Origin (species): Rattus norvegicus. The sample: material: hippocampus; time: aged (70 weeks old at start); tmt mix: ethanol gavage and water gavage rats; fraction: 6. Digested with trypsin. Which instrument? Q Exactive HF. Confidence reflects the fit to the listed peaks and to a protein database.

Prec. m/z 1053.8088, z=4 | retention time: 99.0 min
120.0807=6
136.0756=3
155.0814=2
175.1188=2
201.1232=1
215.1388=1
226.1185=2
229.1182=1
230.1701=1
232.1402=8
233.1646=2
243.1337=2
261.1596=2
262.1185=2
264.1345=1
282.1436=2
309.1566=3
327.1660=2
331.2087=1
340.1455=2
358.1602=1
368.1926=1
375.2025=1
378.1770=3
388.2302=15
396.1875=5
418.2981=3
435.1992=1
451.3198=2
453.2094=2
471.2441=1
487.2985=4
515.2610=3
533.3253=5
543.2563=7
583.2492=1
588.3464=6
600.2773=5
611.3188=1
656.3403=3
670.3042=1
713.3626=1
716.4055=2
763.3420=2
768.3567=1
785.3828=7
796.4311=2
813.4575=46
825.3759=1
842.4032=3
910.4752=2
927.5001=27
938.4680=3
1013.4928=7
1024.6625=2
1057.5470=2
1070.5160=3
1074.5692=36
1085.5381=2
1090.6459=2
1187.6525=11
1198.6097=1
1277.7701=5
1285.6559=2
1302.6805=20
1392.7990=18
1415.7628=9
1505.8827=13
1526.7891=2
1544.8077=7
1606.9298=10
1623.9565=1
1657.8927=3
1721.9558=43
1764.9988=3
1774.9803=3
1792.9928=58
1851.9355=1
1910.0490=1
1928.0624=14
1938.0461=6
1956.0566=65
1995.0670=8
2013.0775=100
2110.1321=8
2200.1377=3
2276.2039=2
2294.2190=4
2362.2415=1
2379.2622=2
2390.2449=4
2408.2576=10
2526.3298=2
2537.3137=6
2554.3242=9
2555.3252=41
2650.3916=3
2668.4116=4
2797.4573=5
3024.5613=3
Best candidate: (+304.21)-LN(+0.98)SK(+304.21)PQDLTDAYGPPSNFLEIDIFNPQTVGVGR
Probability: 99%
PTMs: a TMTpro tag on the N-terminus, deamidation on N2 and a TMTpro tag on K4
Molecular formula: C177[13C]14H297N43[15N]4O59
Error: +0.6 ppm
Matched intensity: 90%
Measured neutral mass: 4211.206 Da
Residues whose order the peaks leave open: S3-Q6, P15-S16
Explained peaks:
120.08 imm(F)
136.08 imm(Y)
155.08 int(GP)
175.12 y1
201.12 int(TV)
215.14 int(LT)
226.12 int(PQ)
229.12 int(DL)
232.14 y2
233.16 int(FL-CO)
243.13 int(LE)
261.16 int(FL)
262.12 int(NF)
264.13 int(PPS-H2O)
282.14 int(PPS)
309.16 int(PQT-H2O)
327.17 int(PQT)
331.21 y3
358.16 int(EID)
375.20 int(NFL)
388.23 y4
396.19 int(PPSN)
418.30 b1
471.24 int(LEID)
487.30 y5
533.33 b2
543.26 int(PPSNF)
588.35 y6
656.34 int(PPSNFL)
670.30 int(PQDLTD)
716.41 y7
796.43 y8-NH3
813.46 y8
910.48 y9-NH3
927.50 y9
1057.55 y10-NH3
1074.57 y10
1187.65 y11
1277.77 b6
1285.66 y12-NH3
1302.68 y12
1392.80 b7
1415.76 y13
1505.88 b8
1526.79 y14-H2O
1544.81 y14
1606.93 b9
1657.89 y15
1721.96 b10
1765.00 a11
1774.98 b11-H2O
1792.99 b11
1928.06 a12
1938.05 b12-H2O
1956.06 b12
1995.07 b13-H2O
2013.08 b13
2110.13 b14
2200.14 y20
2276.20 b16-H2O
2294.22 b16
2390.24 b17-H2O
2408.26 b17
2537.31 b18-H2O
2555.33 b18
2650.39 b19-H2O
2668.41 b19
2797.46 b20